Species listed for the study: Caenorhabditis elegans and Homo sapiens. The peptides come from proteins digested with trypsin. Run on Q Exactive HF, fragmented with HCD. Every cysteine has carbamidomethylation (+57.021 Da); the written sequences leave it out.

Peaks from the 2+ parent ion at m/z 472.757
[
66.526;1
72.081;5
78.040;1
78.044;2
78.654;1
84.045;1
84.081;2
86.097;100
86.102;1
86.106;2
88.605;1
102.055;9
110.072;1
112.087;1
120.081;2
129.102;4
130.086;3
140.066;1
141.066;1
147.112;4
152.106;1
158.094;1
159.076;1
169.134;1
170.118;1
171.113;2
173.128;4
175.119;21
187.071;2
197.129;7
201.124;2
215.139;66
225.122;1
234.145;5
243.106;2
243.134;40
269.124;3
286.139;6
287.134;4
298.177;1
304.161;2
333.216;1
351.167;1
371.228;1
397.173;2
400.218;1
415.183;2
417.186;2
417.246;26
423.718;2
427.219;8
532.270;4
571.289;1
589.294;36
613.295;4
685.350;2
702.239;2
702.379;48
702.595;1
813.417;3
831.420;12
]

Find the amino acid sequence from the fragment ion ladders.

For precursor m/z 472.757 and charge 2+: neutral mass 943.499 Da.

Reading from the C-terminal end, the y series starts at water plus a proton (19.018):
y1 175.119: +156.101 = R
y2 304.161: +129.042 = E
y3 417.246: +113.085 = L/I
y4 532.270: +115.024 = D
y5 589.294: +57.024 = G
y6 702.379: +113.085 = L/I
y7 831.420: +129.041 = E
Step from the final y ion to the whole peptide (MH+): 113.09 = L/I

The matched peptide is LEIGDIER, calculated mass 943.497 Da. Telling L from I takes more than these masses.

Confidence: 99%
Peak labels: 175.12 (y1 +R), 304.16 (y2 +E), 417.25 (y3 +I), 532.27 (y4 +D), 589.29 (y5 +G), 702.38 (y6 +I), 831.42 (y7 +E), 243.13 (b2 +LE), 158.09 (y1-NH3), 287.13 (y2-NH3), 400.22 (y3-NH3), 571.29 (y5-H2O), 685.35 (y6-NH3), 813.42 (y7-H2O), 225.12 (b2-H2O), 215.14 (a2), 171.11 (int. IG), 286.14 (int. IGD), 415.18 (int. EIGD), 84.05 (imm. E-H2O), 86.10 (imm. L/I), 102.06 (imm. E), 112.09 (imm. R-NH3)